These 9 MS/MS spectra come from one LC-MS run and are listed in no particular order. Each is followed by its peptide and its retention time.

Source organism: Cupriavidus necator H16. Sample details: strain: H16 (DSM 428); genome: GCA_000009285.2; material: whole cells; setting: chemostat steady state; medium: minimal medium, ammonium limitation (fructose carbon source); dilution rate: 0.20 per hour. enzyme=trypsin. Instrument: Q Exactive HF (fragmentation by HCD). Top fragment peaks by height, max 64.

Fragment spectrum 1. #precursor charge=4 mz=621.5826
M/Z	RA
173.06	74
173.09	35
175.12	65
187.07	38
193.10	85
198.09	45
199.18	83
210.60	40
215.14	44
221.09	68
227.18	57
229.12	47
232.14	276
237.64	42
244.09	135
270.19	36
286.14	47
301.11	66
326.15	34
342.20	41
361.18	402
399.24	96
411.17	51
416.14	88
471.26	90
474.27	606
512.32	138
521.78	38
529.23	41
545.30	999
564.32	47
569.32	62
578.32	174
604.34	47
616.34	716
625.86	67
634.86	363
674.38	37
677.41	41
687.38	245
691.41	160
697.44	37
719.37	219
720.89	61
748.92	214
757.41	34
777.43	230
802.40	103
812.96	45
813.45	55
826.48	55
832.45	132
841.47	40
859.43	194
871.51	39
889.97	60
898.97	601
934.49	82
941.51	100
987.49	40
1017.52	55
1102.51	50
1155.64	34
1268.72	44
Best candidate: RIEIGKEN[+0.9840]TIIIDGAGDAAAIEGR
Confidence in the match: near certain, 99%
Fragment annotation: 175.12 (y1 +R); 232.14 (y2 +G); 361.18 (y3 +E); 474.27 (y4 +I); 237.64 (y4 2+); 545.30 (y5 +A); 616.34 (y6 +A); 687.38 (y7 +A); 802.40 (y8 +D); 859.43 (y9 +G); 987.49 (y11 +GA); 1102.51 (y12 +D); 270.19 (b2 +RI); 399.24 (b3 +E); 512.32 (b4 +I); 697.44 (b6 +GK); 826.48 (b7 +E); 941.51 (b8 +N[+0.9840]); 471.26 (b8 2+); 521.78 (b9 2+ +T); 1155.64 (b10 +I); 578.32 (b10 2+); 1268.72 (b11 +I); 634.86 (b11 2+); 691.41 (b12 2+ +I); 748.92 (b13 2+ +D); 777.43 (b14 2+ +G); 812.96 (b15 2+ +A); 898.97 (b17 2+ +GD); 934.49 (b18 2+ +A); 569.32 (b10-H2O 2+); 625.86 (b11-H2O 2+); 832.45 (b16-H2O 2+); 889.97 (b17-H2O 2+); 173.06 (int. DG); 187.07 (int. DA); 199.18 (int. II-CO); 215.14 (int. TI); 227.18 (int. II); 229.12 (int. ID); 244.09 (int. DGA); 286.14 (int. IDG); 301.11 (int. DGAG); 342.20 (int. IID); 813.45 (b15 2+ 13C)
Eluted at 42.9 min

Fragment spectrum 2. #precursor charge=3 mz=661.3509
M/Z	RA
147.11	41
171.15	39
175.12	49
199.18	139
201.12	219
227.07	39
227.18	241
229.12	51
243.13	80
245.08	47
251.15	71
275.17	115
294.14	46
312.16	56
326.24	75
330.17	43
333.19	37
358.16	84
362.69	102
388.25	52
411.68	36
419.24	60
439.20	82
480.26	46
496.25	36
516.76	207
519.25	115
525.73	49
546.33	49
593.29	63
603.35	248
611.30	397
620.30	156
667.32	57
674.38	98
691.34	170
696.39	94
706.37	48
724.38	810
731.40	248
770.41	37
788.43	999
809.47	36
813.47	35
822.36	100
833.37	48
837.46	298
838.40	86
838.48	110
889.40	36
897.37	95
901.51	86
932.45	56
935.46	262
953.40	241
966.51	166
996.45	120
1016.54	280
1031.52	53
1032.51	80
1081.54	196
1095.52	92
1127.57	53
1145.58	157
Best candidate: HLGATMIIEN[+0.9840]LGGAGGTIGAK
Confidence in the match: near certain, 99%
Fragment annotation: 147.11 (y1 +K); 275.17 (y3 +GA); 388.25 (y4 +I); 546.33 (y6 +GT); 603.35 (y7 +G); 674.38 (y8 +A); 731.40 (y9 +G); 788.43 (y10 +G); 901.51 (y11 +L); 1016.54 (y12 +N[+0.9840]); 1145.58 (y13 +E); 251.15 (b2 +HL); 480.26 (b5 +GAT); 611.30 (b6 +M); 724.38 (b7 +I); 362.69 (b7 2+); 837.46 (b8 +I); 419.24 (b8 2+); 966.51 (b9 +E); 1081.54 (b10 +N[+0.9840]); 201.12 (y2-NH3); 770.41 (y10-H2O); 1127.57 (y13-H2O); 593.29 (b6-H2O); 706.37 (b7-H2O); 696.39 (a7); 809.47 (a8); 199.18 (int. II-CO); 227.07 (int. EN[+0.9840]-H2O); 227.18 (int. II); 229.12 (int. N[+0.9840]L); 243.13 (int. IE); 245.08 (int. EN[+0.9840]); 358.16 (int. IEN[+0.9840])
Eluted at 45.8 min

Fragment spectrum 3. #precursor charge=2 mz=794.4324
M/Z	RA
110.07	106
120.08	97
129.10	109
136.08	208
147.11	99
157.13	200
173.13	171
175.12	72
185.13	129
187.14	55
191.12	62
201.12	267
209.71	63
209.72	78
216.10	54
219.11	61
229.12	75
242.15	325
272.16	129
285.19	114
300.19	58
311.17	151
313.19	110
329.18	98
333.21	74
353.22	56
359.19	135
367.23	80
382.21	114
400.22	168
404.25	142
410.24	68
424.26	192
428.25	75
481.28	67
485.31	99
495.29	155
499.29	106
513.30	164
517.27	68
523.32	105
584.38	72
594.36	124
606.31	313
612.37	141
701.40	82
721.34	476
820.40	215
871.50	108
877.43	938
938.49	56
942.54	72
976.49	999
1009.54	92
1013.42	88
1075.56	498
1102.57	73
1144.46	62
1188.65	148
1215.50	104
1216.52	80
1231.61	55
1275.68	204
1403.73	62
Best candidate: ALGASLVVGVN[+0.9840]SDASVK
Confidence in the match: near certain, 99%
Fragment annotation: 147.11 (y1 +K); 333.21 (y3 +SV); 404.25 (y4 +A); 606.31 (y6 +SD); 721.34 (y7 +N[+0.9840]); 820.40 (y8 +V); 877.43 (y9 +G); 976.49 (y10 +V); 1075.56 (y11 +V); 1188.65 (y12 +L); 1275.68 (y13 +S); 1403.73 (y15 +GA); 185.13 (b2 +AL); 242.15 (b3 +G); 313.19 (b4 +A); 400.22 (b5 +S); 513.30 (b6 +L); 612.37 (b7 +V); 129.10 (y1-H2O); 382.21 (b5-H2O); 495.29 (b6-H2O); 594.36 (b7-H2O); 157.13 (a2); 285.19 (a4); 485.31 (a6); 584.38 (a7); 173.13 (int. SL-CO); 201.12 (int. SL); 216.10 (int. GAS); 272.16 (int. ASL); 300.19 (int. SLV); 329.18 (int. LGAS)
Eluted at 44.9 min

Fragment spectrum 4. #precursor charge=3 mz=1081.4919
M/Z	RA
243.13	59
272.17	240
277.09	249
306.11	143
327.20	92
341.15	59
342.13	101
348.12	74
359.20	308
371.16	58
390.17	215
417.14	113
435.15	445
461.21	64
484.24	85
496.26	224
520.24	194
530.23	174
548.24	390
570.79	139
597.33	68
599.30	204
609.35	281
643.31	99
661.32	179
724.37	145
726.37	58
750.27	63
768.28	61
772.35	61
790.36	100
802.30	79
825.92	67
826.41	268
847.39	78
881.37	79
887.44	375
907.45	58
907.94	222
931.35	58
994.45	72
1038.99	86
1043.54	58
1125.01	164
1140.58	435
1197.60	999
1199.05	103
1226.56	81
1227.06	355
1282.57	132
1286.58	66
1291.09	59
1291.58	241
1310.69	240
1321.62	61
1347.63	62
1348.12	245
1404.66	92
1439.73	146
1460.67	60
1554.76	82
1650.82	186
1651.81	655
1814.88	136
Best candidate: SAM[+15.9949]ELLEGFGDFDYPN[+0.9840]EIGPGVYDIHSPR
Confidence in the match: near certain, 99%
Fragment annotation: 272.17 (y2 +PR); 359.20 (y3 +S); 496.26 (y4 +H); 609.35 (y5 +I); 724.37 (y6 +D); 887.44 (y7 +Y); 1140.58 (y10 +PGV); 570.79 (y10 2+); 1197.60 (y11 +G); 599.30 (y11 2+); 1310.69 (y12 +I); 1439.73 (y13 +E); 1554.76 (y14 +N[+0.9840]); 1651.81 (y15 +P); 826.41 (y15 2+); 1814.88 (y16 +Y); 907.94 (y16 2+); 1038.99 (y18 2+ +FD); 1125.01 (y20 2+ +GD); 1227.06 (y22 2+ +GF); 1291.58 (y23 2+ +E); 1348.12 (y24 2+ +L); 1404.66 (y25 2+ +L); 306.11 (b3 +SAM[+15.9949]); 435.15 (b4 +E); 548.24 (b5 +L); 661.32 (b6 +L); 790.36 (b7 +E); 847.39 (b8 +G); 994.45 (b9 +F); 1282.57 (y23-H2O 2+); 1460.67 (y26-NH3 2+); 371.16 (b4-CH4SO); 417.14 (b4-H2O); 484.24 (b5-CH4SO); 530.23 (b5-H2O); 597.33 (b6-CH4SO); 643.31 (b6-H2O); 726.37 (b7-CH4SO); 772.35 (b7-H2O); 520.24 (a5); 243.13 (int. EL); 277.09 (int. M[+15.9949]E); 342.13 (int. PN[+0.9840]E); 348.12 (int. AM[+15.9949]E); 390.17 (int. M[+15.9949]EL); 461.21 (int. AM[+15.9949]EL)
Eluted at 60.9 min

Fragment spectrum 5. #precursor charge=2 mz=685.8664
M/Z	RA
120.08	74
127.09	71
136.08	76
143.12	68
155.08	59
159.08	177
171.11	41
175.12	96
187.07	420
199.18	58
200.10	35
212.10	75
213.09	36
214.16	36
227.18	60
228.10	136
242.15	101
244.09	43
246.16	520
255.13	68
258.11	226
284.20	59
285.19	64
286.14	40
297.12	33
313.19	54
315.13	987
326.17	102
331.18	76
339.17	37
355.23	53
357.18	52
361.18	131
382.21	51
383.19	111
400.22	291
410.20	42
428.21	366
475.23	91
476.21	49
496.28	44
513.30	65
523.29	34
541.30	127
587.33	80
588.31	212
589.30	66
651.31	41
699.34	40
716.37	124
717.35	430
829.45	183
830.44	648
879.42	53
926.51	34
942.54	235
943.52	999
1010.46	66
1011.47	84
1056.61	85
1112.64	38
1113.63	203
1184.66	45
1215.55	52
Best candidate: DAAGILLEINN[+0.9840]AR
Confidence in the match: near certain, 99%
Fragment annotation: 175.12 (y1 +R); 246.16 (y2 +A); 361.18 (y3 +N[+0.9840]); 475.23 (y4 +N); 588.31 (y5 +I); 717.35 (y6 +E); 830.44 (y7 +L); 943.52 (y8 +L); 1056.61 (y9 +I); 1113.63 (y10 +G); 1184.66 (y11 +A); 187.07 (b2 +DA); 258.11 (b3 +A); 315.13 (b4 +G); 428.21 (b5 +I); 541.30 (b6 +L); 699.34 (y6-H2O); 297.12 (b4-H2O); 410.20 (b5-H2O); 523.29 (b6-H2O); 159.08 (a2); 400.22 (a5); 513.30 (a6); 143.12 (int. GI-CO); 171.11 (int. GI); 199.18 (int. IL-CO); 200.10 (int. AAG); 227.18 (int. IL); 242.15 (int. AGI); 284.20 (int. GIL); 313.19 (int. AAGI); 339.17 (int. EIN-H2O); 355.23 (int. AGIL); 357.18 (int. EIN)
Eluted at 55.0 min

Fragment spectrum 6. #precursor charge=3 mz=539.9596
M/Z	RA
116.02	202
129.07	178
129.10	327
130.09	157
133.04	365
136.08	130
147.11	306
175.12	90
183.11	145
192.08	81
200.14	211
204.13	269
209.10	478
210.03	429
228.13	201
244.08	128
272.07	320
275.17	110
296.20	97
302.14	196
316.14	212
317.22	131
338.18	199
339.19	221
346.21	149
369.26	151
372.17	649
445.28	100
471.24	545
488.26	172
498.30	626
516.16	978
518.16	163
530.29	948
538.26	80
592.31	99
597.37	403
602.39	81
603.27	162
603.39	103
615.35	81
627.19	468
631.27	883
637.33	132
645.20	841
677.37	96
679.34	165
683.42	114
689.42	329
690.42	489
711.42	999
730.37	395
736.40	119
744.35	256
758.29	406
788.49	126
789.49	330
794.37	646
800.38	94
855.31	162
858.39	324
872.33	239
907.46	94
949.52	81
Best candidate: RLVEVNIN[+0.9840]SM[+15.9949]VAGAK
Confidence in the match: near certain, 99%
Fragment annotation: 147.11 (y1 +K); 275.17 (y3 +GA); 346.21 (y4 +A); 445.28 (y5 +V); 592.31 (y6 +M[+15.9949]); 679.34 (y7 +S); 794.37 (y8 +N[+0.9840]); 907.46 (y9 +I); 369.26 (b3 +RLV); 498.30 (b4 +E); 597.37 (b5 +V); 711.42 (b6 +N); 129.10 (y1-H2O); 130.09 (y1-NH3); 200.14 (y2-H2O); 615.35 (y7-CH4SO); 730.37 (y8-CH4SO); 683.42 (a6); 228.13 (int. VAG)
Eluted at 32.3 min

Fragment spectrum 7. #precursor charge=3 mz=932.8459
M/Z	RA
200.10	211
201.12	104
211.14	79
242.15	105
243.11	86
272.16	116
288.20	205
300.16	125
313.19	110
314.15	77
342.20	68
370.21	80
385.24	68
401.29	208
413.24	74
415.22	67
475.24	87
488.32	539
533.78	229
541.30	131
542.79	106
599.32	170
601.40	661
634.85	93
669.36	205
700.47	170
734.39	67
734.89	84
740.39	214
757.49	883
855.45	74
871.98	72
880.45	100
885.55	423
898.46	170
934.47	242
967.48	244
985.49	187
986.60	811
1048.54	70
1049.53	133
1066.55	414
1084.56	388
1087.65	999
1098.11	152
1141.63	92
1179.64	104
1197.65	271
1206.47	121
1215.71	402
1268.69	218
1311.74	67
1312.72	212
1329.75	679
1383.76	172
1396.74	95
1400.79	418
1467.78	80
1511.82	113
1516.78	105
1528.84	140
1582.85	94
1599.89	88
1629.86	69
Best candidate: AN[+0.9840]ILQQAGTSVLAQANQTTQGVLSLLR
Confidence in the match: very likely, 95%
Fragment annotation: 288.20 (y2 +LR); 401.29 (y3 +L); 488.32 (y4 +S); 601.40 (y5 +L); 700.47 (y6 +V); 757.49 (y7 +G); 885.55 (y8 +Q); 986.60 (y9 +T); 1087.65 (y10 +T); 1215.71 (y11 +Q); 1329.75 (y12 +N); 1400.79 (y13 +A); 1528.84 (y14 +Q); 1599.89 (y15 +A); 300.16 (b3 +AN[+0.9840]I); 413.24 (b4 +L); 541.30 (b5 +Q); 669.36 (b6 +Q); 740.39 (b7 +A); 898.46 (b9 +GT); 985.49 (b10 +S); 1084.56 (b11 +V); 1197.65 (b12 +L); 1268.69 (b13 +A); 1396.74 (b14 +Q); 1467.78 (b15 +A); 1311.74 (y12-H2O); 1312.72 (y12-NH3); 1383.76 (y13-NH3); 1511.82 (y14-NH3); 1582.85 (y15-NH3); 880.45 (b9-H2O); 967.48 (b10-H2O); 1066.55 (b11-H2O); 1179.64 (b12-H2O); 272.16 (a3); 385.24 (a4); 200.10 (int. QA); 201.12 (int. LS); 242.15 (int. LQ); 243.11 (int. NQ); 313.19 (int. LAQ); 314.15 (int. QAN); 342.20 (int. N[+0.9840]IL); 370.21 (int. LQQ)
Eluted at 78.5 min

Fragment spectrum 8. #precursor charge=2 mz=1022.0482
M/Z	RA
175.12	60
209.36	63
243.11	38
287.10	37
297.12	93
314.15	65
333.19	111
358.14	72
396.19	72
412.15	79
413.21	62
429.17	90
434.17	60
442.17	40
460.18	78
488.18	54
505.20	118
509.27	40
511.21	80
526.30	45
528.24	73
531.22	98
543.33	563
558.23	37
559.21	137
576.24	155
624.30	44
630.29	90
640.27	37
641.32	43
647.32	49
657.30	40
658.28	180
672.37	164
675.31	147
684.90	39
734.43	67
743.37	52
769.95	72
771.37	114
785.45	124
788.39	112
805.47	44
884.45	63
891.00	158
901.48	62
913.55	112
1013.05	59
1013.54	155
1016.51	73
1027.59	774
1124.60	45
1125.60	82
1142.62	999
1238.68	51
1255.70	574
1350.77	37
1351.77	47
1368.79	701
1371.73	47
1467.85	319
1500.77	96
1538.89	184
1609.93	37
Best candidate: FDGNAAVLLN[+0.9840]NKLEPIGTR
Confidence in the match: near certain, 99%
Fragment annotation: 175.12 (y1 +R); 333.19 (y3 +GT); 543.33 (y5 +PI); 672.37 (y6 +E); 785.45 (y7 +L); 913.55 (y8 +K); 1027.59 (y9 +N); 1142.62 (y10 +N[+0.9840]); 1255.70 (y11 +L); 1368.79 (y12 +L); 684.90 (y12 2+); 1467.85 (y13 +V); 734.43 (y13 2+); 1538.89 (y14 +A); 769.95 (y14 2+); 1609.93 (y15 +A); 805.47 (y15 2+); 891.00 (y17 2+ +GN); 434.17 (b4); 505.20 (b5 +A); 576.24 (b6 +A); 675.31 (b7 +V); 788.39 (b8 +L); 901.48 (b9 +L); 1016.51 (b10 +N[+0.9840]); 1371.73 (b13 +NKL); 1500.77 (b14 +E); 526.30 (y5-NH3); 1124.60 (y10-H2O); 1125.60 (y10-NH3); 1238.68 (y11-NH3); 1350.77 (y12-H2O); 1351.77 (y12-NH3); 488.18 (b5-NH3); 558.23 (b6-H2O); 559.21 (b6-NH3); 657.30 (b7-H2O); 658.28 (b7-NH3); 771.37 (b8-NH3); 647.32 (a7); 1013.05 (precursor-H2O 2+); 1013.54 (precursor-NH3 2+); 243.11 (int. GNA); 287.10 (int. DGN); 314.15 (int. GNAA); 358.14 (int. DGNA)
Eluted at 46.3 min

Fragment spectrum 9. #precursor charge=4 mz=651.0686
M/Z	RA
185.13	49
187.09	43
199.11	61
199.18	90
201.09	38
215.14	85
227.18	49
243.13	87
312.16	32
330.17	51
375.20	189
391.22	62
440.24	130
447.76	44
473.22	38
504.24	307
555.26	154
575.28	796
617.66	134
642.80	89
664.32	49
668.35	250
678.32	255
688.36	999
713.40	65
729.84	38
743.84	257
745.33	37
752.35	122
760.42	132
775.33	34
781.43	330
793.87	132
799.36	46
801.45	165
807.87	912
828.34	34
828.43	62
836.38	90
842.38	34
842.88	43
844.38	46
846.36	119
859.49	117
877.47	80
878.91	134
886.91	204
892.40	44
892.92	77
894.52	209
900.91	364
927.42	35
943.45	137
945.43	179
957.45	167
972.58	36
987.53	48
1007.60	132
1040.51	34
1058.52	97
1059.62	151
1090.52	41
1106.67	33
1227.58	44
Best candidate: LRDQTVN[+0.9840]DFHGAMQWLLAEAER
Confidence in the match: near certain, 98%
Fragment annotation: 375.20 (y3 +AER); 504.24 (y4 +E); 575.28 (y5 +A); 688.36 (y6 +L); 801.45 (y7 +L); 987.53 (y8 +W); 713.40 (b6); 828.43 (b7 +N[+0.9840]); 943.45 (b8 +D); 1090.52 (b9 +F); 1227.58 (b10 +H); 642.80 (b11 2+ +G); 678.32 (b12 2+ +A); 743.84 (b13 2+ +M); 807.87 (b14 2+ +Q); 900.91 (b15 2+ +W); 957.45 (b16 2+ +L); 878.91 (y15-NH3 2+); 799.36 (b14-NH3 2+); 892.40 (b15-NH3 2+); 1040.51 (b18-H2O 2+); 185.13 (int. LA); 199.18 (int. LL-CO); 201.09 (int. AE); 227.18 (int. LL)
Eluted at 58.8 min